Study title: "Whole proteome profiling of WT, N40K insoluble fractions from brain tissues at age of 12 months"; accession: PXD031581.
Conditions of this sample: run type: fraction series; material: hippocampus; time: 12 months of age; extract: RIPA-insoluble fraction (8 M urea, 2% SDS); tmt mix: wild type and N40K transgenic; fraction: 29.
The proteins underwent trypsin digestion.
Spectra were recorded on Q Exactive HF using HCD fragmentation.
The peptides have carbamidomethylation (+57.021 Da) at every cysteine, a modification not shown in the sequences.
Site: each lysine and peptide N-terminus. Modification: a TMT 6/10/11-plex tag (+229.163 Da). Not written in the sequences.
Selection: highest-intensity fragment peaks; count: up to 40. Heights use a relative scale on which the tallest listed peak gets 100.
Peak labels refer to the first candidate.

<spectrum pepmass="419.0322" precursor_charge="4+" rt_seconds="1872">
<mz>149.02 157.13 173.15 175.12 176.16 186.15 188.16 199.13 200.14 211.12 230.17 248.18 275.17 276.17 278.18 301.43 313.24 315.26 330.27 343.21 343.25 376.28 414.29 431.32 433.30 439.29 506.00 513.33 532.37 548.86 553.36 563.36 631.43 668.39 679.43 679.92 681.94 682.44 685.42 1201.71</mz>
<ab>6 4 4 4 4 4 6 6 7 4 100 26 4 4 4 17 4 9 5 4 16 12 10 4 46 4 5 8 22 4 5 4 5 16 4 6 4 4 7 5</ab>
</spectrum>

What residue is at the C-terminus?
K, lysine.

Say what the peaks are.
376.28 [y1], 433.30 [y2], 532.37 [y3], 631.43 [y4], 343.25 [b1], 414.29 [b2], 685.42 [b4], 343.21 [b4^2+], 553.36 [b3-NH3], 668.39 [b4-NH3], 513.33 [b5-NH3^2+], 315.26 [a1], 230.17 [cleaved tag]

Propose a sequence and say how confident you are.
{"IARDKVVGK": "99%"}

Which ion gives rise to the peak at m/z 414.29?
m/z 414.29 is due to b2, that is, the first 2 residues (IA), charge 1+.